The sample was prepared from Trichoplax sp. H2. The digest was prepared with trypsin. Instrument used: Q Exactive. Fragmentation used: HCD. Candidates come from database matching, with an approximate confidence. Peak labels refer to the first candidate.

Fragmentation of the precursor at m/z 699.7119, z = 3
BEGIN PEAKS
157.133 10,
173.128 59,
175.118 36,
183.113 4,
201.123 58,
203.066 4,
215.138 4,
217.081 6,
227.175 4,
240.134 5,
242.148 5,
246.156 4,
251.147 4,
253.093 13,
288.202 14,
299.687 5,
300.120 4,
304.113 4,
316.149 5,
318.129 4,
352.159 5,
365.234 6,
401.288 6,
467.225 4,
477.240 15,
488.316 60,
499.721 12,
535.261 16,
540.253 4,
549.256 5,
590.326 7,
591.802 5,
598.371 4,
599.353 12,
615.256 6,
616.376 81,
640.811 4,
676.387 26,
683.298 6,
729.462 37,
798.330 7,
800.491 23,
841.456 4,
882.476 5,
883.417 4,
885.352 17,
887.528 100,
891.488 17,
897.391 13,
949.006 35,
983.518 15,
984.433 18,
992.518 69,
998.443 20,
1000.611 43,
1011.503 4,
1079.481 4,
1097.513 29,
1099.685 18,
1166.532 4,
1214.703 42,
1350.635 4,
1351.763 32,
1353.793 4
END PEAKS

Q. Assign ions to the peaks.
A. 175.118 = y1; 288.202 = y2; 401.288 = y3; 488.316 = y4; 616.376 = y5; 729.462 = y6; 365.234 = y6²⁺; 800.491 = y7; 887.528 = y8; 1000.611 = y9; 1099.685 = y10; 1214.703 = y11; 1351.763 = y12; 676.387 = y12²⁺; 891.488 = y16²⁺; 949.006 = y17²⁺; 992.518 = y18²⁺; 201.123 = b2; 316.149 = b3; 883.417 = b8; 998.443 = b9; 499.721 = b9²⁺; 1097.513 = b10; 549.256 = b10²⁺; 598.371 = y5-H2O; 599.353 = y5-NH3; 299.687 = y5-H2O²⁺; 882.476 = y16-H2O²⁺; 983.518 = y18-H2O²⁺; 183.113 = b2-H2O; 615.256 = b6-H2O; 540.253 = b10-H2O²⁺; 1350.635 = b13-H2O; 173.128 = a2; 203.066 = internal-SD; 215.138 = internal-TL; 217.081 = internal-DT; 227.175 = internal-IL; 242.148 = internal-LQ; 251.147 = internal-LH; 253.093 = internal-HD; 300.120 = internal-TDT-H2O; 304.113 = internal-SDT; 318.129 = internal-TDT; 352.159 = internal-HDV; 467.225 = internal-DTLH

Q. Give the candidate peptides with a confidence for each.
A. ISDTDTLHDVISALQSILR
Confidence: confident

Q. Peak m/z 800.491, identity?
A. m/z 800.491 = y7; the last 7 residues (ALQSILR), charge 1+.

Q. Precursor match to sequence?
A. A theoretical m/z of 699.7111 puts the error at +1.2 ppm.

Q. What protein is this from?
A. Importin subunit alpha (TRIADDRAFT_56212, B3RXH6, Trichoplax adhaerens), residues 430 to 448.